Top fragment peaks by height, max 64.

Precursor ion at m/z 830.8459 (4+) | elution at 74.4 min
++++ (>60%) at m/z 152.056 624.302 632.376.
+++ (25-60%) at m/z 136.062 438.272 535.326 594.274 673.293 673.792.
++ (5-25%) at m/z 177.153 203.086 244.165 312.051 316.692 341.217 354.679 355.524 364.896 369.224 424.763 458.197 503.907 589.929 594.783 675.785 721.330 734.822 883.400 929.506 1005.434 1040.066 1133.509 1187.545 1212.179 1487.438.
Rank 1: RADDFPVRDDPS(+79.97)DVT(+79.97)DEDEGPAEPPPPPK
Reliability: highly likely, 90%
Also possible: none close
Elemental formula: C135H204N36O58P2
Calculated mass: 3319.3595 Da
Precursor mass error: -1.5 ppm
From protein: Rab-like protein 6 (RABL6, Q3YEC7)
Location: 585-613
Ion assignments:
y6+ 632.376
y4+ 438.272
b10++ 594.274
y5+ 535.326
b4+ 458.197
b10+ 1187.545
b13-H3PO4++ 734.822
y9+ 929.506
y3+ 341.217
y6++ 316.692
y2+ 244.165

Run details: The sample analysed here came from Homo sapiens. The protease here was trypsin. The peptides were measured on Q Exactive.